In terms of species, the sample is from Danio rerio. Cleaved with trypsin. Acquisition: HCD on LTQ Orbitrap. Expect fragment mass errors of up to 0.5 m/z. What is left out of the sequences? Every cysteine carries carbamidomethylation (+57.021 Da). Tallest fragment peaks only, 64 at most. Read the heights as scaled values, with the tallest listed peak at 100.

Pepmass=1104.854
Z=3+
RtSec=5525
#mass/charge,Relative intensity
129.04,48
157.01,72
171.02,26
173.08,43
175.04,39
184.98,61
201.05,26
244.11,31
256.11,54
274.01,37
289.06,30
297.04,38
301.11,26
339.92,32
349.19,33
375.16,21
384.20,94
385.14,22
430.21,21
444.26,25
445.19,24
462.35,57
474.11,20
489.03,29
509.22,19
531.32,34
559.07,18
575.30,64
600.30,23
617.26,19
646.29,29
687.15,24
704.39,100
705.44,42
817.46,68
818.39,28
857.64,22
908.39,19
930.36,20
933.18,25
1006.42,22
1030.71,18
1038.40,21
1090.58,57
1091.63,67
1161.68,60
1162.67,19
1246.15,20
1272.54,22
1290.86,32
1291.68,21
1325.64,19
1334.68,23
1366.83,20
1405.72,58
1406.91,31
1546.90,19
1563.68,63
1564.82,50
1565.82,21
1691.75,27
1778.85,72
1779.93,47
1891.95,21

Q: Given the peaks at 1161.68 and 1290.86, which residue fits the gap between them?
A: The gap is 129.18, which matches glutamate (E), residue mass 129.04.

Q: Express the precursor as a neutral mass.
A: In daltons, 3311.540, from (m/z − 1.00728) × 3.

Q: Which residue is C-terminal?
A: Arginine, R.

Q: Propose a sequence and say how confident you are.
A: SPAQFDASECKEAISGAGTDEACLIEILSSR 99%

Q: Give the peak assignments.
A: 704.39 = y6, 384.20 = b4, 1778.85 = y17, 157.01 = a2 or y1-H2O, 817.46 = y7, 575.30 = y5, 1563.68 = y14, 184.98 = b2, 1161.68 = y10, 1405.72 = y12, 1090.58 = y9, 462.35 = y4, 256.11 = b3, 1779.93 = y17 13C, 705.44 = y6 13C, 175.04 = y1, 531.32 = b5, 349.19 = y3, 1290.86 = y11, 1406.91 = y12 13C, 244.11 = y2-H2O, 646.29 = b6, 818.39 = y7 13C, 1691.75 = y16, 444.26 = y4-H2O, 385.14 = b4 13C, 1291.68 = y11 13C, 1891.95 = y18, 1246.15 = y23-H2O 2+, 1162.67 = y10 13C